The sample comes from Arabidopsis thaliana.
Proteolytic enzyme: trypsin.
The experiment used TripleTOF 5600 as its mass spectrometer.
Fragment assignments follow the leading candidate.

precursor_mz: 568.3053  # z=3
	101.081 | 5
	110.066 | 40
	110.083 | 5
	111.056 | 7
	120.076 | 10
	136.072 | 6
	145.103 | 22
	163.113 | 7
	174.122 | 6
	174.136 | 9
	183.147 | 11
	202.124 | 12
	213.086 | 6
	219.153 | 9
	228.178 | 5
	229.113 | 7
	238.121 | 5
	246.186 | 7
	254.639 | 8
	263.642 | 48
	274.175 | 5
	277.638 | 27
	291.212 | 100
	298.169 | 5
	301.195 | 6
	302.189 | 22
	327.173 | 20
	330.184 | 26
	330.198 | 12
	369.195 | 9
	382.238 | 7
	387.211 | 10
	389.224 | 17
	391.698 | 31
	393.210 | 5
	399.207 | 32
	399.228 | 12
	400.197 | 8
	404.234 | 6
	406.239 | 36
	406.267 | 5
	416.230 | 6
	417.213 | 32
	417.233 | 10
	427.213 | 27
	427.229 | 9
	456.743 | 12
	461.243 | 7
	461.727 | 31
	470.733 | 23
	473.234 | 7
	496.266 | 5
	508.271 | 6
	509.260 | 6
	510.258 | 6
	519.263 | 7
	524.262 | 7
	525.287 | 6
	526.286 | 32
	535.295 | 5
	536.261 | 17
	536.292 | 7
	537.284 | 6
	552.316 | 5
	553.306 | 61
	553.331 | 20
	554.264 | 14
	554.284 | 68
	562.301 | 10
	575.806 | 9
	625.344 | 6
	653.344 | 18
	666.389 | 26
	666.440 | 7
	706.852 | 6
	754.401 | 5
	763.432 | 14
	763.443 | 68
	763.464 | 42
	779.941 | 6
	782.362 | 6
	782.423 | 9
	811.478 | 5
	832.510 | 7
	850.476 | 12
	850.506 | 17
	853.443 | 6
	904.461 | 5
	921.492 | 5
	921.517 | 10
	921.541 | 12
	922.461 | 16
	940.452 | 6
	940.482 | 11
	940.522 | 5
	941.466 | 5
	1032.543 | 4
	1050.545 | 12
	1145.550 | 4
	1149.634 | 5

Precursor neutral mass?
Taking the proton mass 1.00728 off the m/z and then multiplying by 3 gives 1701.894 Da.

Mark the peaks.
174.136 a1 | 277.638 b4^2 | 291.212 y1 | 302.189 a2 | 327.173 b5^2 | 330.184 b2 | 389.224 a3 | 391.698 b6^2 | 399.207 b3-H2O | 400.197 b3-NH3 | 406.239 y2 | 417.213 b3 | 417.233 y6-NH3^2 | 427.213 b7^2 | 461.727 b8-H2O^2 | 470.733 b8^2 | 473.234 internal-PLFD | 510.258 b9-H2O^2 | 519.263 b9^2 | 526.286 a4 | 535.295 y3-H2O | 536.261 b4-H2O | 536.292 y3-NH3 | 553.306 y3 | 554.284 b4 | 562.301 precursor-H2O^3 | 575.806 b10^2 | 653.344 b5 | 666.389 y4 | 706.852 b12^2 | 763.443 y5 | 850.476 y6 | 853.443 b7 | 921.517 y7 | 922.461 b8-H2O | 940.452 b8 | 1032.543 y8-H2O | 1050.545 y8 | 1149.634 y9

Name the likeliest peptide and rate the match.
1. [+144.1021]-GQSHVEASPLFDK[+144.1021] (confidence 99%)

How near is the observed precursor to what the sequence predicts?
Expected m/z 568.3049; deviation +0.6 ppm.